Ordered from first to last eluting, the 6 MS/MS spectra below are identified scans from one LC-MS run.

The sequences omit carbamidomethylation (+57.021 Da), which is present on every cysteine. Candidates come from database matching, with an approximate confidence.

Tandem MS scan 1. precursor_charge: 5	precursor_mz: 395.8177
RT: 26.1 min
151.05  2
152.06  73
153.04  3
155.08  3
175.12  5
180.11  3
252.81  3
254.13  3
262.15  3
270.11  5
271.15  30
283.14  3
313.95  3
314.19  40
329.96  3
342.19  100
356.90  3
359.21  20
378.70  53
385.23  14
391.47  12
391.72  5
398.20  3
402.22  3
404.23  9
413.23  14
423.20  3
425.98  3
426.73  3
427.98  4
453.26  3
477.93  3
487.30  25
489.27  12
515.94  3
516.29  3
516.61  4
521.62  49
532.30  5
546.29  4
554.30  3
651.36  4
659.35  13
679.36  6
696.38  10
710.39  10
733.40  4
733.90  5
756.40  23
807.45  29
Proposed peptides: {"RNAAPGERPAAKPGDKPSR": "almost certain, 99%"}
Precursor error: +0.7 ppm; Neutral mass: 1974.052 Da
Assignments:
- b3, 342.19
- y7^2, 378.70
- y15^3, 521.62
- a3, 314.19
- b2, 271.15
- y4, 487.30
- y7, 756.40
- y3, 359.21
- a4, 385.23
- b4, 413.23
- y6, 659.35
- y14^3, 489.27
- y13-17^2, 696.38
- PGD internal, 270.11
- y14^2 13C, 733.90
- y1, 175.12
- y14^2, 733.40
- b11^2, 546.29
- PG internal, 155.08
- y3^2, 180.11
- KPGD internal, 398.20
- b2-17, 254.13
- b8^2, 426.73
- y2, 262.15
- y7^3, 252.81

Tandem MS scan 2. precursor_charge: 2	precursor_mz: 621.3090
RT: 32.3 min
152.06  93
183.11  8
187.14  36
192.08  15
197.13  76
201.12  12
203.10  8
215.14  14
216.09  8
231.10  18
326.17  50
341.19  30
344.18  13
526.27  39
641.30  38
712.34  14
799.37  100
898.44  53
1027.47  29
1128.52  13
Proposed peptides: {"ITEVSADGGAHGK": "almost certain, 99%"}
Precursor error: -1.1 ppm; Neutral mass: 1240.603 Da
Assignments:
- y9, 799.37
- b2-18, 197.13
- y10, 898.44
- b3-18, 326.17
- y6, 526.27
- y7, 641.30
- a2, 187.14
- y3, 341.19
- y11, 1027.47
- TE internal, 231.10
- b2, 215.14
- y8, 712.34
- b3, 344.18
- y12, 1128.52
- TE-28 internal, 203.10

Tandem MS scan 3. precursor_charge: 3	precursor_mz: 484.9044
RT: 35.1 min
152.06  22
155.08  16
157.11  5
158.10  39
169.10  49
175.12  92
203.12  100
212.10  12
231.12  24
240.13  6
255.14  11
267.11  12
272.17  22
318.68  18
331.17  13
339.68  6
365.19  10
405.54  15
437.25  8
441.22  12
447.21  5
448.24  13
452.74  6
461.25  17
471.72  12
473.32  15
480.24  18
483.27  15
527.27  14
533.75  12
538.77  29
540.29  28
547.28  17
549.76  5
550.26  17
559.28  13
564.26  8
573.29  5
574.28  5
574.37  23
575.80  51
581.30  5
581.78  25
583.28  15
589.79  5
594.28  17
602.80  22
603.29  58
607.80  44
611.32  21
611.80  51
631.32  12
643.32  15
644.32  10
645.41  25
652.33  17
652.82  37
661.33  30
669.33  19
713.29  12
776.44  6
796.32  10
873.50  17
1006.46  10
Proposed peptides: {"MVEGDREAAYRR": "almost certain, 99%"}
Precursor error: -1.8 ppm; Neutral mass: 1451.691 Da
Assignments:
- a2, 203.12
- y1, 175.12
- y10-17^2, 603.29
- y10^2, 611.80
- y11-17^2, 652.82
- y11^2, 661.33
- y9-17^2, 538.77
- b2, 231.12
- y10-18^2, 602.80
- y5^2, 318.68
- y7^2, 461.25
- y9^2, 547.28
- y11-18^2, 652.33
- y11^3, 441.22
- y9^3, 365.19
- y7-17^2, 452.74
- y1-18, 157.11

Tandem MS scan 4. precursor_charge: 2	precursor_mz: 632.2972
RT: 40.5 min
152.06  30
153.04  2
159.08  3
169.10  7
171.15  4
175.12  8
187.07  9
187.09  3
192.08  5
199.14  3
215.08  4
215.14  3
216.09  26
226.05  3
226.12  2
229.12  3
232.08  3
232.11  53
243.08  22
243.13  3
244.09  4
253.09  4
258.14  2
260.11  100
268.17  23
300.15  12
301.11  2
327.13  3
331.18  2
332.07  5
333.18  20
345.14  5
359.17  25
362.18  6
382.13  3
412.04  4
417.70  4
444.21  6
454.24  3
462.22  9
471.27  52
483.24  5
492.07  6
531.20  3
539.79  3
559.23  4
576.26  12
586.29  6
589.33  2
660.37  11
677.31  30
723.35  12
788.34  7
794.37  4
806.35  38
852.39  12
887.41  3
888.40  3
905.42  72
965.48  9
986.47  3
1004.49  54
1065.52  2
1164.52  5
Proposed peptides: {"VCVVETNEGEK": "almost certain, 99%"}
Precursor error: -1.1 ppm; Neutral mass: 1262.580 Da
Assignments:
- b2, 260.11
- y8, 905.42
- y9, 1004.49
- a2, 232.11
- y7, 806.35
- y6, 677.31
- b3, 359.17
- y3, 333.18
- y5, 576.26
- y4, 462.22
- EG internal, 187.07
- y7-18, 788.34
- y4-18, 444.21
- y10, 1164.52
- ETN internal, 345.14
- NE internal, 244.09
- VV-28 internal, 171.15
- y5-17, 559.23
- VV internal, 199.14
- y9-18, 986.47
- y8-18, 887.41
- ETN-18 internal, 327.13
- EG-28 internal, 159.08
- y8-17, 888.40
- VE internal, 229.12
- y2-18, 258.14
- NEG internal, 301.11
- a3, 331.18

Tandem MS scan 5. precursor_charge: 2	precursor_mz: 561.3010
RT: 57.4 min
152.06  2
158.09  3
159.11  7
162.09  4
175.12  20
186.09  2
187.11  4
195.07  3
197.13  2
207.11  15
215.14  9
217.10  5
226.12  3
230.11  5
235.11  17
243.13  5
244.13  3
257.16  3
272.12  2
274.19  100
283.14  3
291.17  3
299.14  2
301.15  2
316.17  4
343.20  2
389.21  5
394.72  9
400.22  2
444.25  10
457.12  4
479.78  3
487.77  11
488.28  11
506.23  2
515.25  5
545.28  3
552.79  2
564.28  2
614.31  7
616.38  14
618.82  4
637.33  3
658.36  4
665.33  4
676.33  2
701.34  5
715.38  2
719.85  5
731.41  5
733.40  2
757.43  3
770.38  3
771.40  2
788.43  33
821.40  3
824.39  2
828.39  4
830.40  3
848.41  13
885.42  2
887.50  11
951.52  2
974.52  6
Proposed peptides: {"FSVGDKVDVR": "almost certain, 99%"}
Precursor error: -0.2 ppm; Neutral mass: 1120.587 Da
Assignments:
- y2, 274.19
- y7, 788.43
- y1, 175.12
- b2, 235.11
- a2, 207.11
- y5, 616.38
- b8, 848.41
- y9^2, 487.77
- y8, 887.50
- y8^2, 444.25
- y7^2, 394.72
- SV-28 internal, 159.11
- y9, 974.52
- b2-18, 217.10
- y6, 731.41
- y3, 389.21
- b3-18, 316.17
- SV internal, 187.11
- y2-17, 257.16
- y1-17, 158.09
- DK internal, 244.13
- b8-18, 830.40
- DKV internal, 343.20
- y7-17, 771.40
- VGD internal, 272.12
- VGDK internal, 400.22
- b7-18, 715.38
- b5, 506.23
- GDK internal, 301.15

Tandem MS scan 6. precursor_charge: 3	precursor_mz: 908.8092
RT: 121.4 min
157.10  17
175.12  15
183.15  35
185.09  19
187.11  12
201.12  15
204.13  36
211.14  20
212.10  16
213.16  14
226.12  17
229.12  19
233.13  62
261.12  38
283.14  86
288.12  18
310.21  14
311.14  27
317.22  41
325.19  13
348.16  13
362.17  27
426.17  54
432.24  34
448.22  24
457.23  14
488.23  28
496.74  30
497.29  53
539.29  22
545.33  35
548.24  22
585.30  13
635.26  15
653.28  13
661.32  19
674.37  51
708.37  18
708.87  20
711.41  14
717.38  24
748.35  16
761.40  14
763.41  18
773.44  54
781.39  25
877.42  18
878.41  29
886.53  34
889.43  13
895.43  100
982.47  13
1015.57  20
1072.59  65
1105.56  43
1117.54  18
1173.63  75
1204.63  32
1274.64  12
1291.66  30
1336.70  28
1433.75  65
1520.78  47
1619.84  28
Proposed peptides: {"FYDLNKNPIVSPYTGEIVELDLGK": "almost certain, 99%"}
Precursor error: -0.0 ppm; Neutral mass: 2723.406 Da
Assignments:
- b7, 895.43
- a2, 283.14
- y11, 1173.63
- y13, 1433.75
- y10, 1072.59
- PY-28 internal, 233.13
- y7, 773.44
- b3, 426.17
- y6, 674.37
- y14, 1520.78
- y3, 317.22
- PY internal, 261.12
- y2, 204.13
- PI-28 internal, 183.15
- y5, 545.33
- y4, 432.24
- y8, 886.53
- b10, 1204.63
- b8^2, 496.74
- b11, 1291.66
- b7-17, 878.41
- b8-17^2, 488.23
- y15, 1619.84
- y12, 1336.70
- PYT internal, 362.17
- b2, 311.14
- b6, 781.39
- y13^2, 717.38
- b7^2, 448.22
- PYTGE internal, 548.24
- PI internal, 211.14
- y13-18^2 13C, 708.87
- y9, 1015.57
- PYTGEI internal, 661.32
- DL internal, 229.12
- SP internal, 185.09
- b7-18, 877.42
- y13-18^2, 708.37
- TGE internal, 288.12
- SP-28 internal, 157.10
- NP internal, 212.10
- DL-28 internal, 201.12
- PIV internal, 310.21
- VELD internal, 457.23
- IV internal, 213.16
- NPI internal, 325.19
- SPY internal, 348.16
- b11-17, 1274.64
- y2-17, 187.11

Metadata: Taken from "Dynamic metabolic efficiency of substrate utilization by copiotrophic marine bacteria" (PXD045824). Species in the dataset: Alteromonas macleodii and Ruegeria pomeroyi DSS-3. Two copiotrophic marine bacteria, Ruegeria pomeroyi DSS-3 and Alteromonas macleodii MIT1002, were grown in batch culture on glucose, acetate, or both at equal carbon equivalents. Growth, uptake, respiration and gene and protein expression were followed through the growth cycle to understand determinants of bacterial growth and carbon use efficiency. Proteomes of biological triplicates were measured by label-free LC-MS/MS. Conditions of this sample: strain: DSS-3; material: cells; medium: glucose + acetate. Cleaved with trypsin. MS instrument: Orbitrap Fusion.